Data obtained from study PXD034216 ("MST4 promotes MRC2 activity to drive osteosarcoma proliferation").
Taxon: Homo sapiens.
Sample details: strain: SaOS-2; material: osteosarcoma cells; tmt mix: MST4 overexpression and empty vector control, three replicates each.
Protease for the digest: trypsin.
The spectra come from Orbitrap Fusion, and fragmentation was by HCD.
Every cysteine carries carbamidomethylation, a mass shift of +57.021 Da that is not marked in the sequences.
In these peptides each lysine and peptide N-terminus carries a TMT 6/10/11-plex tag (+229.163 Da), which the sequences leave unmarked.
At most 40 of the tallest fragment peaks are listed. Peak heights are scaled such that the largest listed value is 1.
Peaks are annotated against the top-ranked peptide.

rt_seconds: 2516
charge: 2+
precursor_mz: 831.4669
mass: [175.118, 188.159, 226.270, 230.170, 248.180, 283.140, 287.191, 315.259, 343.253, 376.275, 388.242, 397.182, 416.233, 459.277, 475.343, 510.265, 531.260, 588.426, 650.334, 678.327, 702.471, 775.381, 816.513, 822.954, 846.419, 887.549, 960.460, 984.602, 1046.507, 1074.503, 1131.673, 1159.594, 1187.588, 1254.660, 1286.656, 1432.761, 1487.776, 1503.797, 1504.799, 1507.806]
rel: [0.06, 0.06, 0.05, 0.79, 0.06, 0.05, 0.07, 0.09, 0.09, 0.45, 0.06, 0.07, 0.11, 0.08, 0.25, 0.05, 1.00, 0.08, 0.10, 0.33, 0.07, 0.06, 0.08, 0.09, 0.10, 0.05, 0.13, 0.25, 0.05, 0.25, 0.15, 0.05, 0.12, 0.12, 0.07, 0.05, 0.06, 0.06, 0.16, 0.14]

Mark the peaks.
376.275 is y1 +K; 475.343 is y2 +V; 588.426 is y3 +I; 702.471 is y4 +N; 816.513 is y5 +N; 887.549 is y6 +A; 984.602 is y7 +P; 1131.673 is y8 +F; 287.191 is b1 +G; 416.233 is b2 +E; 531.260 is b3 +D; 678.327 is b4 +F; 775.381 is b5 +P; 846.419 is b6 +A; 960.460 is b7 +N; 1074.503 is b8 +N; 1187.588 is b9 +I; 1286.656 is b10 +V; 388.242 is a2; 650.334 is a4; 1046.507 is a8; 1159.594 is a9; 822.954 is p-NH3++; 283.140 is int(PAN); 397.182 is int(PANN); 510.265 is int(PANNI); 230.170 is cleaved tag

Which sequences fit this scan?
- GEDFPANNIVK (confidence 99%)

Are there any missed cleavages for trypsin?
No.

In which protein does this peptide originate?
Translocon-associated protein subunit alpha (SSR1, P43307), residues 92 to 102.

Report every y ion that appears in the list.
y1, y2, y3, y4, y5, y6, y7 and y8.